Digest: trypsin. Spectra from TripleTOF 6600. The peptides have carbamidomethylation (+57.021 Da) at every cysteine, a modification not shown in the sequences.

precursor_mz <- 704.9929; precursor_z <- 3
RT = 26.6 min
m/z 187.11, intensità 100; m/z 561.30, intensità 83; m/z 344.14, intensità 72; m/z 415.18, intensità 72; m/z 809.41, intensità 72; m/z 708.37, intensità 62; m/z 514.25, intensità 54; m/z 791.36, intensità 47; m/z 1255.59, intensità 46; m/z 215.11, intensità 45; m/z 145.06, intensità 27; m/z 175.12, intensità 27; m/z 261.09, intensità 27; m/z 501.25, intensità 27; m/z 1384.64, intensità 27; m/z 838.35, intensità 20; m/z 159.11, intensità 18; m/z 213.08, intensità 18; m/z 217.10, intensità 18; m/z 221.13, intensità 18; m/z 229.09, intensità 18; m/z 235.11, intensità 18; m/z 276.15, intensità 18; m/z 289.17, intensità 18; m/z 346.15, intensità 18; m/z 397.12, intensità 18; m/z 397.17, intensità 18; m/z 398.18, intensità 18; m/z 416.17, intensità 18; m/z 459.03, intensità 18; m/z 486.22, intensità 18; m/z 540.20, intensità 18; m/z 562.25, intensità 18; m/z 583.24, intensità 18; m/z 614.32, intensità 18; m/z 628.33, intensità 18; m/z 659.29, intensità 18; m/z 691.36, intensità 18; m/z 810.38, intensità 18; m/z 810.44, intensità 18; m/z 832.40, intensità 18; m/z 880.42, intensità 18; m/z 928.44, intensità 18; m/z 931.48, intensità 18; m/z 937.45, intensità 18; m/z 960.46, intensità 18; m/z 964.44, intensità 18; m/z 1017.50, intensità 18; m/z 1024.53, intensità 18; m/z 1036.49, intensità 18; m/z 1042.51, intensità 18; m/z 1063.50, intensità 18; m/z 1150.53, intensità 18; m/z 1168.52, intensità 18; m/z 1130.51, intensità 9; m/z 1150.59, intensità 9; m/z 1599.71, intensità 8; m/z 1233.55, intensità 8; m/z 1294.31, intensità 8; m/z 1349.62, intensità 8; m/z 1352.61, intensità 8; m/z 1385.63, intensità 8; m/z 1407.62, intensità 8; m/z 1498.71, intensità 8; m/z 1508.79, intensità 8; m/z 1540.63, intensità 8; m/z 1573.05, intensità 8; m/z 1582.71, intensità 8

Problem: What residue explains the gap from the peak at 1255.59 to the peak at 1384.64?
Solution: The peaks are 129.05 apart, matching glutamate (E) with residue mass 129.04.

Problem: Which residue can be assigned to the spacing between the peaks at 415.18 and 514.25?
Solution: It works out to 99.07, which fits valine (V) (residue mass 99.07).

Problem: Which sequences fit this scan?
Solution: DVEAVSQESSGSGATFGESLR (99%)

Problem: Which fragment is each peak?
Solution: 145.06 int SG, 175.12 y1, 187.11 a2, 215.11 b2, 344.14 b3, 397.17 b4-H2O, 415.18 b4, 514.25 b5, 561.30 y5, 708.37 y6, 791.36 y16-H2O(2+), 809.41 y7, 1024.53 y10, 1063.50 y11-H2O, 1150.53 y12-H2O, 1233.55 b13, 1255.59 y13, 1384.64 y14, 1582.71 y16-NH3, 1599.71 y16